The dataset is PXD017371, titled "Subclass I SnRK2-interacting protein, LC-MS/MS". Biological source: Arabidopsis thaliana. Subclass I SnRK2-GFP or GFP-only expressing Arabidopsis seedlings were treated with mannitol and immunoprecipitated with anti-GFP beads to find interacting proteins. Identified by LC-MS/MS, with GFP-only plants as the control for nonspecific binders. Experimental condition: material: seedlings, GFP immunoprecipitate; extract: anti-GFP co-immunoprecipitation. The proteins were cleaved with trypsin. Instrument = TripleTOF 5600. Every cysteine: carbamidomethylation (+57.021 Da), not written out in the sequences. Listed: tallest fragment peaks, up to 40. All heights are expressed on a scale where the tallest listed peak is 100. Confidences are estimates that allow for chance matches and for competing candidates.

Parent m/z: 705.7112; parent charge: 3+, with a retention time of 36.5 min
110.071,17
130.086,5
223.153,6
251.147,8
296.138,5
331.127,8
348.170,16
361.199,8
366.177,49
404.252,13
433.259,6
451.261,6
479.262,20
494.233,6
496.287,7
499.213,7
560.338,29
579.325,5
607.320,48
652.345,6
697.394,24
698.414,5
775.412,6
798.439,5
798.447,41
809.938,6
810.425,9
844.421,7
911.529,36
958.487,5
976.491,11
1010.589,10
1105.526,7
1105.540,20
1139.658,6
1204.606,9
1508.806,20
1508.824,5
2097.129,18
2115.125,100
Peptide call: LDHLQPASNEVITHGVSGLK
Confidence: very high, 99%
Modifications: none
Elemental formula: C92H151N27O30
Calculated mass: 2114.1120 Da
Explained intensity: 84%
Bond coverage: 11 of 19
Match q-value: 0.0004
Residues the ladder does not order: L1-H3, P6-A7, S8-N9, G15-V16, S17-K20
Peak labels: 110.071 -> imm(H), 130.086 -> y1-NH3, 296.138 -> int(THG), 331.127 -> int(SNE), 348.170 -> b3-H2O, 366.177 -> b3, 404.252 -> y4, 479.262 -> b4, 494.233 -> int(DHLQ), 499.213 -> int(PASNE), 560.338 -> y6, 579.325 -> a5, 607.320 -> b5, 697.394 -> y7, 775.412 -> b7, 798.447 -> y8, 809.938 -> y16-H2O^2+, 810.425 -> y16-NH3^2+, 844.421 -> b8-H2O, 911.529 -> y9, 958.487 -> b9-H2O, 976.491 -> b9, 1010.589 -> y10, 1105.526 -> b10, 1139.658 -> y11, 1204.606 -> b11, 1508.806 -> y15, 2115.125 -> p